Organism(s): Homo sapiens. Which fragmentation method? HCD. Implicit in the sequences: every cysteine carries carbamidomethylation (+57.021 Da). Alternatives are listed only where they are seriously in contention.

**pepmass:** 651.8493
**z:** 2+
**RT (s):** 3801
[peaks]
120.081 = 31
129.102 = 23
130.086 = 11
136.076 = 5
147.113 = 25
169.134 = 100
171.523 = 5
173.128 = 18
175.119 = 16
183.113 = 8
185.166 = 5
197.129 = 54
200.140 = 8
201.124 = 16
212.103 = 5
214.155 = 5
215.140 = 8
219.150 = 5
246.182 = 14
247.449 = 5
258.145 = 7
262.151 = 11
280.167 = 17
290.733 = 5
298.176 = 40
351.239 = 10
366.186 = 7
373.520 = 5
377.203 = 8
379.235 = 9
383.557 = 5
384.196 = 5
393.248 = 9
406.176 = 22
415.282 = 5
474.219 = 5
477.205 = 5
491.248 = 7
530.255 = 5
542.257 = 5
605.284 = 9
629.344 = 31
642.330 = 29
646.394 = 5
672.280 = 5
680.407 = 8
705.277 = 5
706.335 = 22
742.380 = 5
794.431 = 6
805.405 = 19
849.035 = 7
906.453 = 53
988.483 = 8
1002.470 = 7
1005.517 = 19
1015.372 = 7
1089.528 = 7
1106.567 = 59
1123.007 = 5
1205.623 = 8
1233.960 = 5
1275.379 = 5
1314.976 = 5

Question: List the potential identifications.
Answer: PVTVTVTNNTEK (0.99)

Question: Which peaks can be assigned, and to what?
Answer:
129.102	y1-H2O
130.086	y1-NH3
147.113	y1
169.134	a2
173.128	int. VT-CO
183.113	int. VT-H2O
197.129	b2
201.124	int. VT
258.145	y2-H2O
280.167	b3-H2O
298.176	b3
377.203	y3
379.235	b4-H2O
474.219	y4-NH3
491.248	y4
605.284	y5
706.335	y6
805.405	y7
906.453	y8
1005.517	y9
1106.567	y10

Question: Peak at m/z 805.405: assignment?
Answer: At m/z 805.405 the ion is y7, which denotes the last 7 residues (VTNNTEK), charge 1+.

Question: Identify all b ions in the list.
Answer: b2 and b3.